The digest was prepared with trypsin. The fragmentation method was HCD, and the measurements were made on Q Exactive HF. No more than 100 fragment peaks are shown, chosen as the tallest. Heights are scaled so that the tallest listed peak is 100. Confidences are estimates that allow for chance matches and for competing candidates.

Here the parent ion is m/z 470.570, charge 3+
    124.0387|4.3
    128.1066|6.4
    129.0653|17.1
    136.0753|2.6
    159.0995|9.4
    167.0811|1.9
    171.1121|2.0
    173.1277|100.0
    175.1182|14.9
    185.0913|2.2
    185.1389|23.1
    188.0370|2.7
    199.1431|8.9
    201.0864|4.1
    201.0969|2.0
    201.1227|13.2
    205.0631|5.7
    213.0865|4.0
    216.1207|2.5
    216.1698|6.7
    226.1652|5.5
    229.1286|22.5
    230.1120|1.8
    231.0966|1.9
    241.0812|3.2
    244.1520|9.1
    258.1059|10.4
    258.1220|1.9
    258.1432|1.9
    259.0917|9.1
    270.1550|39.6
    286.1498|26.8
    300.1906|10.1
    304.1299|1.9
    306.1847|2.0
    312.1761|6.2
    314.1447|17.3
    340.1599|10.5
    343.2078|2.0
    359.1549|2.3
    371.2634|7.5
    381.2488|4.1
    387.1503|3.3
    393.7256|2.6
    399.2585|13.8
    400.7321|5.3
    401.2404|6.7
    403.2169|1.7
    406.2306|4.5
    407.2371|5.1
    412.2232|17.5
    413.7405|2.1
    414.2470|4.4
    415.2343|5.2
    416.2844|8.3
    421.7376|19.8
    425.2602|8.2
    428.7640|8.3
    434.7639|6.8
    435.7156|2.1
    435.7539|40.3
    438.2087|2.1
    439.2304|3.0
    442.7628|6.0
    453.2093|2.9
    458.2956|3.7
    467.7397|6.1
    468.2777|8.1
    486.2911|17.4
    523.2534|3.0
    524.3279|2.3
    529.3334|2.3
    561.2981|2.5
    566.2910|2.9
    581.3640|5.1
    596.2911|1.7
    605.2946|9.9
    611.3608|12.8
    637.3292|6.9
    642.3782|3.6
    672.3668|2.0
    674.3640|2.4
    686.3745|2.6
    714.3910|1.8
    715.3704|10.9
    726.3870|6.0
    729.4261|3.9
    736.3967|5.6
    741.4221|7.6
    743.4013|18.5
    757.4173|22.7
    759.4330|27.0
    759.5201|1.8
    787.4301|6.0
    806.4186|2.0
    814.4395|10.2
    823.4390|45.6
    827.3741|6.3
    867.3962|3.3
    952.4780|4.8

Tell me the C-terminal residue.
R, arginine.

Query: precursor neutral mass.
1408.688 Da, found by subtracting 1.00728 from the m/z and multiplying the difference by 3.

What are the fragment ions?
  175.1182 y1+ +R
  312.1761 y2+ +H
  425.2602 y3+ +L
  524.3279 y4+ +V
  611.3608 y5+ +S
  306.1847 y5++
  726.3870 y6+ +D
  823.4390 y7+ +P
  412.2232 y7++
  952.4780 y8+ +E
  605.2946 y11++ +GAE
  201.1227 b2+ +SI
  258.1432 b3+ +G
  806.4186 y7-NH3+
  403.2169 y7-H2O++
  467.7397 y8-H2O++
  596.2911 y11-H2O++
  173.1277 a2+
  258.1059 int GAE
  300.1906 int SVL
  387.1503 int GAEE

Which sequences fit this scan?
SIGAEEPDSVLHR, secure, 99%

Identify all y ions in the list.
y1, y2, y3, y4, y5, y6, y7, y8 and y11.